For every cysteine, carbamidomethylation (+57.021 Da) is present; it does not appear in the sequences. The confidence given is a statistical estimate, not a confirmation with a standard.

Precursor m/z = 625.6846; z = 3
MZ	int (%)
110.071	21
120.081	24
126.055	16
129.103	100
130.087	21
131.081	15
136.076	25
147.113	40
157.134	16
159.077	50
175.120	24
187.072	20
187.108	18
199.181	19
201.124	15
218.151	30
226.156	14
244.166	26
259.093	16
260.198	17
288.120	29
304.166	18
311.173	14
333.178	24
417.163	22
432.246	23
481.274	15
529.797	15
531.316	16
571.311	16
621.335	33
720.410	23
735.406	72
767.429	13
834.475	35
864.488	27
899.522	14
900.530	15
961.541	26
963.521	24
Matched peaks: 147.113 [y1 +K] | 244.166 [y2 +P] | 187.108 [y3^2+ +E] | 571.311 [y5 +PT] | 767.429 [y7 +PV] | 864.488 [y8 +P] | 961.541 [y9 +P] | 481.274 [y9^2+] | 529.797 [y10^2+ +P] | 621.335 [b7] | 720.410 [b8 +V] | 129.103 [y1-H2O] | 130.087 [y1-NH3] | 226.156 [y2-H2O]
Top candidate: PAGPVQAVPPPPPVPTEPK
Match confidence: 99%
PTMs: none | Chemical formula: C88H139N21O24 | Monoisotopic mass: 1874.0302 Da | Precursor mass error: +1.0 ppm | Matched intensity: 39% | Backbone bonds with an ion: 10 of 18 | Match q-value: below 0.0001 | From protein: Splicing factor 3A subunit 1 (SF3A1, Q15459) | Location: 2-20

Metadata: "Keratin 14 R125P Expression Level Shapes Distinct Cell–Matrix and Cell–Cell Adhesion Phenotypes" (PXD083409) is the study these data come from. The sample originates from Homo sapiens. Experimental condition: material: integrin adhesion complexes from keratinocytes; time: 72 h culture; extract: DTBP-crosslinked integrin adhesion complex isolation, in-gel trypsin digestion. Digested with trypsin. Spectra were acquired on Q Exactive HF.